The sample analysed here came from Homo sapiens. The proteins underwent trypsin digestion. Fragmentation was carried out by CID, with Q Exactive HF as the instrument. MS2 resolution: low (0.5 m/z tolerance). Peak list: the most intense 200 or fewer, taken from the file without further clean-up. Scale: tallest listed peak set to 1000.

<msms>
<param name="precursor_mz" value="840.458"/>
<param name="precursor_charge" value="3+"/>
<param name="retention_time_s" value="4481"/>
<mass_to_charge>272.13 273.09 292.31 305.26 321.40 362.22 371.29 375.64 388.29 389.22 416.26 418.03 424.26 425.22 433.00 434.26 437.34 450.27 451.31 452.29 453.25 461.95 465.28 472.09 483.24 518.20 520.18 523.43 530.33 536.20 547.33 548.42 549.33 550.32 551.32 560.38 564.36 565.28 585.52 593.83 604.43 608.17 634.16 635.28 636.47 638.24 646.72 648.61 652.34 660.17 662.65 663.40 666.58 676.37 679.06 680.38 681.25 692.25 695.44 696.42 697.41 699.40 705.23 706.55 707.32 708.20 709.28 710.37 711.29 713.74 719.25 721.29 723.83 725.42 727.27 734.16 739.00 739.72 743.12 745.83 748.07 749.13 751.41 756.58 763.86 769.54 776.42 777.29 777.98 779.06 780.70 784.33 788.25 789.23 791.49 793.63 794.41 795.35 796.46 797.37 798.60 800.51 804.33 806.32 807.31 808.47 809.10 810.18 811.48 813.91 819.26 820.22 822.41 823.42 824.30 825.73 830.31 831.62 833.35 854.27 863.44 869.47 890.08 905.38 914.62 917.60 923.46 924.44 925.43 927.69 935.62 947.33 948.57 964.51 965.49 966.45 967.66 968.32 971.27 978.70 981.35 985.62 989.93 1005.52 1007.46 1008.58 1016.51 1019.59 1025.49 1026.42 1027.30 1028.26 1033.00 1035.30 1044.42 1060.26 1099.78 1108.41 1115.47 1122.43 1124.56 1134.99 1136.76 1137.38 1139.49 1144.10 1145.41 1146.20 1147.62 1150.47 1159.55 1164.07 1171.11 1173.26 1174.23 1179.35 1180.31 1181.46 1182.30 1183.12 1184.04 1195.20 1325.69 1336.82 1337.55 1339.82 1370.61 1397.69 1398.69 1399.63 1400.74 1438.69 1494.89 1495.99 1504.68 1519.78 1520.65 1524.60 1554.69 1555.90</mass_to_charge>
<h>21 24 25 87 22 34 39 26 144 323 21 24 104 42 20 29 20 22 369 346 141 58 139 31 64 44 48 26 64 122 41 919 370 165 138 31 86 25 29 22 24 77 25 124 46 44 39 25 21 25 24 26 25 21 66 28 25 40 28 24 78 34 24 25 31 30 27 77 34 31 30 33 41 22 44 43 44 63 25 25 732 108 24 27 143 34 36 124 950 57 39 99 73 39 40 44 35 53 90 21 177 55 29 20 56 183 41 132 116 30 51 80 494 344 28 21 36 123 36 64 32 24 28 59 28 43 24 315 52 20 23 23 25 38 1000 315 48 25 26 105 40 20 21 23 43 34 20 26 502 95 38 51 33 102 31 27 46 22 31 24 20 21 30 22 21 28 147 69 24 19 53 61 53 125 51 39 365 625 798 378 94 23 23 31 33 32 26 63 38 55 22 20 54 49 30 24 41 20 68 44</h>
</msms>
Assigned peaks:
451.31  y(1)
710.37  y(3)
811.48  y(4)
965.49  y(6)
1494.89  y(8)
748.07  y(8)++
798.60  y(9)++
978.70  y(12)++
465.28  b(1)
564.36  b(2)
635.28  b(3)
795.35  b(4)
924.44  b(5)
1025.49  b(6)
1122.43  b(7)
777.98  b(8)++
1035.30  b(13)++
777.29  b(4)-H2O
565.28  b(2) isotope
636.47  b(3) isotope
711.29  y(3) isotope
925.43  b(5) isotope
966.45  y(6) isotope
1026.42  b(6) isotope
1495.99  y(8) isotope
Possible identities:
1. [+304.2071]-C[+57.0215]VAC[+57.0215]ETPK[+304.2071]PGTC[+57.0215]VK[+304.2071] - almost certain, 99%
Molecular formula: C89[13C]21H186N22[15N]6O31S3 | Monoisotopic mass: 2518.3528 Da | Explained intensity: 32% | Bond coverage: 11 of 13 | Species: Homo sapiens | Measured neutral mass: 2518.352 Da | Stretches of unproven order: P9-G10, C12-V13